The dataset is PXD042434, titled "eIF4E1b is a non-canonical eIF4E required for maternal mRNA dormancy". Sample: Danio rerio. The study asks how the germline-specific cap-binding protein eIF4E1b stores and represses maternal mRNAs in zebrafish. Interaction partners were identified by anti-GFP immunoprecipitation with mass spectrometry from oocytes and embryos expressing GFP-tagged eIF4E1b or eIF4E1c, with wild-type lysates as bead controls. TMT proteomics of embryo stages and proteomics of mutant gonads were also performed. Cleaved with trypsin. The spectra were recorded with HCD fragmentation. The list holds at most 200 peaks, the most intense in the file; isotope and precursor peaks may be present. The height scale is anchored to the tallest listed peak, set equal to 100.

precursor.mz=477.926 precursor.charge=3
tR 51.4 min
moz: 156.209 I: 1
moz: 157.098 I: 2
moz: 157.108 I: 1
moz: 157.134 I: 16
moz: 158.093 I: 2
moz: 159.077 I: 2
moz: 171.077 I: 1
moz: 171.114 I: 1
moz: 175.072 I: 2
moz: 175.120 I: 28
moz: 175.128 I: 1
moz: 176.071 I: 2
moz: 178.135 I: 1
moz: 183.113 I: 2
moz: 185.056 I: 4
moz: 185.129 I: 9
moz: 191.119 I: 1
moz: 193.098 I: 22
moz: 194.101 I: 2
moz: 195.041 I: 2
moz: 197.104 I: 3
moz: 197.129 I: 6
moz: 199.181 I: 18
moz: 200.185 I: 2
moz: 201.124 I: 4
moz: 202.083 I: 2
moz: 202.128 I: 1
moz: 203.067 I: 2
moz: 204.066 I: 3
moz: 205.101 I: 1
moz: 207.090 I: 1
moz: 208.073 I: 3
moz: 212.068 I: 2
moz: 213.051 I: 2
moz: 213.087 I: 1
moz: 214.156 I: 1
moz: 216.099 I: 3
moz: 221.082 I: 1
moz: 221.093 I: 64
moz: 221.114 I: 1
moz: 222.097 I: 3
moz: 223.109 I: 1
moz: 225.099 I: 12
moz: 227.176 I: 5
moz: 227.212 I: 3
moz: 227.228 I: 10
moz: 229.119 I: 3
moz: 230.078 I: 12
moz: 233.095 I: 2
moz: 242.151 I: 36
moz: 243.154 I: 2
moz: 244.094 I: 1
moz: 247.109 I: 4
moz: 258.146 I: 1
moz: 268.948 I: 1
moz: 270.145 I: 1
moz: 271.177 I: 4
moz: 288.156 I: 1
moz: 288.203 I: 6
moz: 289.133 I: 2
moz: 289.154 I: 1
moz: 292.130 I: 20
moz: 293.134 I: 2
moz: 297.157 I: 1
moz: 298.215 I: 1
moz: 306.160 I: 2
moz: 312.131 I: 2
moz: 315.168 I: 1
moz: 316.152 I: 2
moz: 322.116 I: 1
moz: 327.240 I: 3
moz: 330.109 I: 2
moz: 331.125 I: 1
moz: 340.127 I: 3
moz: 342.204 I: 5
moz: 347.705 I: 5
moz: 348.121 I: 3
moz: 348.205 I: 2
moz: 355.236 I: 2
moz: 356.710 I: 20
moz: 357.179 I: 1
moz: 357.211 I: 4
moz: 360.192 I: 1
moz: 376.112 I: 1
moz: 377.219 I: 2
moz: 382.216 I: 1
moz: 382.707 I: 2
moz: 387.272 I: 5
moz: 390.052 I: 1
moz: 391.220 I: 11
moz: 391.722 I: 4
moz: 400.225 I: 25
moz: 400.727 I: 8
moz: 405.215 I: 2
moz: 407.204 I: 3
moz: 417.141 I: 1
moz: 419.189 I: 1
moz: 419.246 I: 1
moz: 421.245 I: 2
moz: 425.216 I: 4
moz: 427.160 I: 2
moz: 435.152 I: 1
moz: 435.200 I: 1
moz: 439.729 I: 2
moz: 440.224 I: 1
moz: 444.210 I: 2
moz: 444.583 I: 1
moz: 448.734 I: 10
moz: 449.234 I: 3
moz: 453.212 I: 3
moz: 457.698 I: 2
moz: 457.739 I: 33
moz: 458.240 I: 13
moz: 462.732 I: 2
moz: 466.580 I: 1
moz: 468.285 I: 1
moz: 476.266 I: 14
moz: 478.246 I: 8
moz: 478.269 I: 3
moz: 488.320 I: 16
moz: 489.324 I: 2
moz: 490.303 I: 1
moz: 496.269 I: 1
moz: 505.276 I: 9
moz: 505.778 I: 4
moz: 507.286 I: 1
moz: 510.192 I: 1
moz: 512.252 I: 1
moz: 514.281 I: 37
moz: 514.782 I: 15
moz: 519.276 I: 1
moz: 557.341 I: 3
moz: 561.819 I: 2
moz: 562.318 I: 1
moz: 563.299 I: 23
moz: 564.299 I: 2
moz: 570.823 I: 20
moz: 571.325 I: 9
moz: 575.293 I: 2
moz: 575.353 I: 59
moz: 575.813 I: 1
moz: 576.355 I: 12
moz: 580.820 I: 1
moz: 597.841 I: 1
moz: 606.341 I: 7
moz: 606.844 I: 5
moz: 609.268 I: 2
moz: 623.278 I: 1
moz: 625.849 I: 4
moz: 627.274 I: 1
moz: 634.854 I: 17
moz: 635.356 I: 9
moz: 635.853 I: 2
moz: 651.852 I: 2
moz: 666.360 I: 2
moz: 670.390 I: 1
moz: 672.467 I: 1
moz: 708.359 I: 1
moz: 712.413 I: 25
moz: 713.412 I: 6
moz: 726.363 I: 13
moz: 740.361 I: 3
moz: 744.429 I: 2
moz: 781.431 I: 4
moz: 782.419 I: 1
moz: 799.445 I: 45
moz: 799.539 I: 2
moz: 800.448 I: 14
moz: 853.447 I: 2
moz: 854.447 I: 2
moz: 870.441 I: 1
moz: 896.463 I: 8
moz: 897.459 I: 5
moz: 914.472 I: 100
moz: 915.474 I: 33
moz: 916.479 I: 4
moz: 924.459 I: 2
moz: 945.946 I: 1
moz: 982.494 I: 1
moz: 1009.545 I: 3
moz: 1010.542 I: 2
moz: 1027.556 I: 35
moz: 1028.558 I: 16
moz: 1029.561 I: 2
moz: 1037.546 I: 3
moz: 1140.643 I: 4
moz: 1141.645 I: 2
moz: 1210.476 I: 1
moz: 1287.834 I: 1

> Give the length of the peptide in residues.
The peptide is 13 residues long.

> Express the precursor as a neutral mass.
Result 1430.756 Da; calc: (m/z − 1.00728) × 3.

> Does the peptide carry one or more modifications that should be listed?
No, there is none to report.

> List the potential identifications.
  YGALIDSHSTVIR, 0.99

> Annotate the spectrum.
157.108 [y_1-18]; 157.134 [AL-28 internal]; 158.093 [y_1-17]; 175.072 [DS-28 internal]; 175.120 [y_1]; 183.113 [TV-18 internal]; 185.056 [DS-18 internal]; 185.129 [AL internal]; 193.098 [a_2]; 194.101 [a_2 13C]; 197.104 [SH-28 internal]; 199.181 [LI-28 internal]; 200.185 [LI-28 internal 13C]; 201.124 [TV internal]; 202.128 [TV internal 13C]; 203.067 [DS internal]; 207.090 [SH-18 internal]; 221.093 [b_2]; 222.097 [b_2 13C]; 225.099 [SH internal]; 227.176 [LI internal]; 229.119 [ID internal]; 242.151 [GAL internal]; 243.154 [GAL internal 13C]; 270.145 [STV-18 internal]; 271.177 [y_2-17]; 288.156 [STV internal]; 288.203 [y_2]; 292.130 [b_3]; 293.134 [b_3 13C]; 298.215 [ALI internal]; 312.131 [SHS internal]; 316.152 [IDS internal]; 322.116 [DSH-18 internal]; 340.127 [DSH internal]; 342.204 [LID internal]; 347.705 [y_6-18^2]; 348.205 [y_6-18^2 13C]; 355.236 [GALI internal]; 356.710 [y_6^2]; 357.211 [y_6^2 13C]; 377.219 [a_4]; 387.272 [y_3]; 391.220 [y_7-18^2]; 391.722 [y_7-18^2 13C]; 400.225 [y_7^2]; 400.727 [y_7^2 13C]; 405.215 [b_4]; 425.216 [HSTV internal]; 427.160 [DSHS internal]; 448.734 [y_8-18^2]; 449.234 [y_8-18^2 13C]; 453.212 [IDSH internal]; 457.739 [y_8^2]; 458.240 [y_8^2 13C]; 488.320 [y_4]; 489.324 [y_4 13C]; 505.276 [y_9-18^2]; 505.778 [y_9-18^2 13C]; 514.281 [y_9^2]; 514.782 [y_9^2 13C]; 557.341 [y_5-18]; 561.819 [y_10-18^2]; 562.318 [y_10-18^2 13C]; 570.823 [y_10^2]; 571.325 [y_10^2 13C]; 575.353 [y_5]; 576.355 [y_5 13C]; 606.341 [y_11^2]; 606.844 [y_11^2 13C]; 625.849 [y_12-18^2]; 634.854 [y_12^2]; 635.356 [y_12^2 13C]; 635.853 [y_12^2 13C2]; 712.413 [y_6]; 713.412 [y_6 13C]; 781.431 [y_7-18]; 782.419 [y_7-17]; 799.445 [y_7]; 800.448 [y_7 13C]; 896.463 [y_8-18]; 897.459 [y_8-18 13C]; 914.472 [y_8]; 915.474 [y_8 13C]; 916.479 [y_8 13C2]; 1009.545 [y_9-18]; 1010.542 [y_9-18 13C]; 1027.556 [y_9]; 1028.558 [y_9 13C]; 1029.561 [y_9 13C2]; 1140.643 [y_10]; 1141.645 [y_10 13C]
Likely interfering peptide: DNYSGLMR (2+), giving 230.078 [b_2]; 306.160 [y_2]; 419.246 [y_3]; 476.266 [y_4]; 563.299 [y_5]; 726.363 [y_6]